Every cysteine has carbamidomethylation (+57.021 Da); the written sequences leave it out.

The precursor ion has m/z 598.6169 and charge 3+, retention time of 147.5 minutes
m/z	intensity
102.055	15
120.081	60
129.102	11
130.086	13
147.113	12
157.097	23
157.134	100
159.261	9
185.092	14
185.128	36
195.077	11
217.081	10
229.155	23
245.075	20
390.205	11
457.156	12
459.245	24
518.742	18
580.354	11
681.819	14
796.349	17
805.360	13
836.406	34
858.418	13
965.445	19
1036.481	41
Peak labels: y3 459.25, y6 836.41, y7 965.45, y8 1036.48, y8^2 518.74, y13^2 805.36, b2 185.13, y13-18^2 796.35, a2 157.13, internal TD 217.08, internal DE 245.08, Imm-E 102.06, Imm-F 120.08
What it could be:
- ALETDEVAEYVDHFR | 0.90
PTMs: none
Elemental formula: C79H116N20O28
Theoretical neutral mass: 1792.8268 Da
Precursor mass error: +1.2 ppm
Backbone bonds with an ion: 5 of 14
Organism: Physcomitrium patens
Order taken from the database: A1-L2, E3-V7, Y10-D12, H13-R15

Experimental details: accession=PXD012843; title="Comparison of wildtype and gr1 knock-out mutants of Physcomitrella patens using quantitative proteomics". In terms of species, the sample is from Physcomitrium patens. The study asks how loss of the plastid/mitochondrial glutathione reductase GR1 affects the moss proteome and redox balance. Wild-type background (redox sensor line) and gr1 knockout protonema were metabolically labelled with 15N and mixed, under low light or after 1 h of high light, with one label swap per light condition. 15N metabolic labelling of protonema, mill homogenisation, SDS extraction, FASP tryptic digestion; nanoLC C18 50 cm gradient on Q Exactive Plus, positive mode, top-12 HCD data-dependent acquisition. Conditions of this sample: material: protonema; treatment: high light; time: 1 h; mixed genotypes: wild type background (plastid roGFP2 sensor line) and gr1 knockout. Digested with trypsin. Dissociation method: HCD.